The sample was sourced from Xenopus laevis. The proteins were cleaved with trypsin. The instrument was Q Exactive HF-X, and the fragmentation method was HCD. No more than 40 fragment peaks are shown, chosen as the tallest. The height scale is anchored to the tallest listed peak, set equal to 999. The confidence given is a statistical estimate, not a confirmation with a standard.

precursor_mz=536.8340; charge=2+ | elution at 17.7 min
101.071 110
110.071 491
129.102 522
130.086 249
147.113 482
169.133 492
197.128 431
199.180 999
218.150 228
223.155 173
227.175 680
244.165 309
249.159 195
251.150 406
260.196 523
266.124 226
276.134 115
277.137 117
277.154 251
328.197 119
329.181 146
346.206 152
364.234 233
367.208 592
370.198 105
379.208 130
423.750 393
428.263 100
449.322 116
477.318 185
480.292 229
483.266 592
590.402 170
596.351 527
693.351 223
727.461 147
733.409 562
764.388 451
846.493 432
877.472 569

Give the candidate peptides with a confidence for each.
LLLHLHQAK [99%]

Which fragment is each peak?
immonium Q = 101.071, immonium H = 110.071, y1-H2O = 129.102, y1-NH3 = 130.086, y1 = 147.113, a2 = 199.180, y2 = 218.150, internal-LH-CO = 223.155, b2 = 227.175, internal-LH = 251.150, internal-HQ = 266.124, y3-H2O = 328.197, y3-NH3 = 329.181, y3 = 346.206, b6++ = 364.234, y6++ = 367.208, internal-LHQ = 379.208, y7++ = 423.750, b7++ = 428.263, a4 = 449.322, b4 = 477.318, y8++ = 480.292, y4 = 483.266, b5 = 590.402, y5 = 596.351, b6 = 727.461, y6 = 733.409, y7 = 846.493